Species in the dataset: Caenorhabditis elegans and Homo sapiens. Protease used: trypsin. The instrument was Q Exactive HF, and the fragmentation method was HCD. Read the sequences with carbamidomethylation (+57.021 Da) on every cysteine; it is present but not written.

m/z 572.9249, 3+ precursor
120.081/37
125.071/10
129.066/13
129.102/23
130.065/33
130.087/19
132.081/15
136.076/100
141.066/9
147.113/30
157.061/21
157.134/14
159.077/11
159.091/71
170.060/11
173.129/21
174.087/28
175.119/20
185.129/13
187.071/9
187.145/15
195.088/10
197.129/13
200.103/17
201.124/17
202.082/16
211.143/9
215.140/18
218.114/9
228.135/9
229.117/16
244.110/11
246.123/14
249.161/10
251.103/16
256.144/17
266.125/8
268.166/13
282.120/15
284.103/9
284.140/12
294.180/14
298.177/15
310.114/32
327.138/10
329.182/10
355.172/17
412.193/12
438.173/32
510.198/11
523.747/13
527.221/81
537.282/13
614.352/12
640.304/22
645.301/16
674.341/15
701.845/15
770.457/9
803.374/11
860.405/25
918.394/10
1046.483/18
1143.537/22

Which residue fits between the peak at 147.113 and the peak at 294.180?
The two peaks differ by 147.067; this matches phenylalanine (F), residue mass 147.068.

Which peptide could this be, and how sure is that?
NSWGEPWGEHGWFK
Confidence: 0.99
Competing matches: nothing close

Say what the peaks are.
y(1)+ 147.113, y(2)+ 294.180, y(4)+ 537.282, y(5)+ 674.341, y(7)+ 860.405, y(8)+ 1046.483, y(8)++ 523.747, y(9)+ 1143.537, b(2)+ 202.082, y(1)-H2O+ 129.102, y(1)-NH3+ 130.087, a(2)+ 174.087, Imm-F 120.081, Imm-W 159.091

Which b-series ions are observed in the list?
b2.

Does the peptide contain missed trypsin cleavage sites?
No site was missed.

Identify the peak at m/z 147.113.
Peak m/z 147.113 -> y(1)+: the last residue (K), charge 1+.

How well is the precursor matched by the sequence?
By calculation the m/z is 572.9233, which means an error of +2.8 ppm.